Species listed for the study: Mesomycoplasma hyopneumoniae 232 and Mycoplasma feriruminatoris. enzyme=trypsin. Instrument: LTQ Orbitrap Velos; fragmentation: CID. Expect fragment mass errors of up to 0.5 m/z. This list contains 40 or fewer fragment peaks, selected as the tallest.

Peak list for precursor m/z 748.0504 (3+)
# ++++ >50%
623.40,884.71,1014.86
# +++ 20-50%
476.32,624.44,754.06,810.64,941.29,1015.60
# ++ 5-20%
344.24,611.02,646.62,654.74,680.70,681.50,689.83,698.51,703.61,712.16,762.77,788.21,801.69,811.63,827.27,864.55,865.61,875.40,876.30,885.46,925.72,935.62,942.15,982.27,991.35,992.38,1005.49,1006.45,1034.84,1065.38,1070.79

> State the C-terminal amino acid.
That is arginine (R).

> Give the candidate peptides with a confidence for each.
LTFLDETREDSAQIFTISR - 0.99

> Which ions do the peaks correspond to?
[(476.32, "y4"), (623.40, "y5"), (864.55, "y7"), (935.62, "y8"), (712.16, "y12 2+"), (762.77, "y13 2+"), (827.27, "y14 2+"), (884.71, "y15 2+"), (941.29, "y16 2+"), (1014.86, "y17 2+"), (1065.38, "y18 2+"), (611.02, "b10 2+"), (654.74, "b11 2+"), (689.83, "b12 2+"), (754.06, "b13 2+"), (810.64, "b14 2+"), (991.35, "b17 2+"), (1034.84, "b18 2+"), (344.24, "b3-H2O"), (801.69, "b14-H2O 2+"), (925.72, "b16-H2O 2+"), (982.27, "b17-H2O 2+"), (624.44, "y5 iso1")]

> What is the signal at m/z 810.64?
For m/z 810.64, the assignment is b14 2+: the first 14 residues (LTFLDETREDSAQI), charge 2+.

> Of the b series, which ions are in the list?
b10, b11, b12, b13, b14, b17 and b18.

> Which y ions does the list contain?
y4, y5, y7, y8, y12, y13, y14, y15, y16, y17 and y18.